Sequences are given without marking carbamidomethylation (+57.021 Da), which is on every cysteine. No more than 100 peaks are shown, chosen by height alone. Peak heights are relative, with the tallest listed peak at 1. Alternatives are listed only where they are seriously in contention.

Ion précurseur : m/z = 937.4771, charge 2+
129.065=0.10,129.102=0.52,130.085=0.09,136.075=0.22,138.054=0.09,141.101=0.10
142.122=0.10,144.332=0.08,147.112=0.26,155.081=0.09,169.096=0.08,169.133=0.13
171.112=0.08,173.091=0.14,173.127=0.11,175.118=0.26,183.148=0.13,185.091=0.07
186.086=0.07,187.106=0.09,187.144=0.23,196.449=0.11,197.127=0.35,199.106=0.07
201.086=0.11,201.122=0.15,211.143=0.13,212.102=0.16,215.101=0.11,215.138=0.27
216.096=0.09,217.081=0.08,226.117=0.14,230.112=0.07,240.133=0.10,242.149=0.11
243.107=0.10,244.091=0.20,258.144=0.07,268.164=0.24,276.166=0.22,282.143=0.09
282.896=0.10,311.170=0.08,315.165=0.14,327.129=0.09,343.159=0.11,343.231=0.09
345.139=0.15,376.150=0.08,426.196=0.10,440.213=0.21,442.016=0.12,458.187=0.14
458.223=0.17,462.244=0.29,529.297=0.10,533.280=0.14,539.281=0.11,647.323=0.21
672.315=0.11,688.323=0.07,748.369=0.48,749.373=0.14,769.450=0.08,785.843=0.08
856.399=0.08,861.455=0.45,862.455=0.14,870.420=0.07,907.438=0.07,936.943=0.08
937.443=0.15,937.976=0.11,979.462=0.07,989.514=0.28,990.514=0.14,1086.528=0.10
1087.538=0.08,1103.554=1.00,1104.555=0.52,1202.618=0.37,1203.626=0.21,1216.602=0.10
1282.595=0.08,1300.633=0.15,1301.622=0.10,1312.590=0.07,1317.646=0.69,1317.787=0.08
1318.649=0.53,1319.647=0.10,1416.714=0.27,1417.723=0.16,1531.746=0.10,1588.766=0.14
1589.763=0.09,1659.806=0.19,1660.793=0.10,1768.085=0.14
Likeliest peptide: LTAGDVDVNQLTNAWTR - 99%
Mods: none | Formula: C80H128N24O28 | Mass error: +3.6 ppm | Matched intensity: 66% | Backbone bonds with an ion: 15 of 16 | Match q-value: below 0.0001 | Species: Sparus aurata | Precursor neutral mass: 1872.940 Da
Peak annotations:
129.065  internal AG
155.081  internal TA-H2O
173.091  internal TA
175.118  y1
186.086  internal NA
187.106  internal DV-CO
187.144  a2
197.127  b2-H2O
212.102  internal TAG-H2O
215.101  internal DV
215.138  b2
216.096  internal TN
230.112  internal TAG
242.149  internal QL
243.107  internal NQ
244.091  internal AGD
268.164  b3-H2O
276.166  y2
343.159  internal AGDV
345.139  internal TAGD
440.213  b5-H2O
458.223  b5
462.244  y3
533.280  y4
539.281  b6-H2O
647.323  y5
672.315  b7
748.369  y6
749.373  y6 isotope
861.455  y7
862.455  y7 isotope
989.514  y8
990.514  y8 isotope
1086.528  y9-NH3
1087.538  y9-NH3 isotope
1103.554  y9
1104.555  y9 isotope
1202.618  y10
1203.626  y10 isotope
1300.633  y11-NH3
1317.646  y11
1318.649  y11 isotope
1319.647  y11 2nd isotope
1416.714  y12
1417.723  y12 isotope
1531.746  y13
1588.766  y14
1589.763  y14 isotope
1659.806  y15

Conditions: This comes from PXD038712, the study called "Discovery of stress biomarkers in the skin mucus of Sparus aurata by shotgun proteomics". Derived from Sparus aurata. Conditions of this sample: material: skin mucus; treatment: hypoxia. The protease used was trypsin. The instrument used was Q Exactive.